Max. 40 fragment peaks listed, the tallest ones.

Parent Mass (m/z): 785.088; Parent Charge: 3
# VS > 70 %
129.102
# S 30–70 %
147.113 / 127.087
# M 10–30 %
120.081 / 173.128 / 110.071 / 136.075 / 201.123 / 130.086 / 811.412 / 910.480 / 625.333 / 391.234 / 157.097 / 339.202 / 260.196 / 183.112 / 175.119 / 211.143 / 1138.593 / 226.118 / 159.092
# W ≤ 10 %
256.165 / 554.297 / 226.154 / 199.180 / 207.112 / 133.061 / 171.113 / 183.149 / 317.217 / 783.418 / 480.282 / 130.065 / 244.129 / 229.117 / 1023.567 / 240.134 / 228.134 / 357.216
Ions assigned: 110.071 is immonium H, 129.102 is a2, 130.086 is y1-NH3, 136.075 is immonium Y, 147.113 is y1, 157.097 is b2, 171.113 is VA internal, 173.128 is VT-CO internal, 183.112 is VT-H2O internal, 201.123 is VT internal, 229.117 is LD internal, 256.165 is b3, 260.196 is y2, 317.217 is y3, 339.202 is b4-H2O, 357.216 is b4, 480.282 is y4
Proposed peptide: GVVTVAALDAEAHQALAQQYGIK, 90%
Molecular formula: C104H169N29O33 | Calculated monoisotopic mass: 2352.2438 Da | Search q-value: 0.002

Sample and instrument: Enzymatic digestion was performed using trypsin. How were the ions fragmented? By HCD.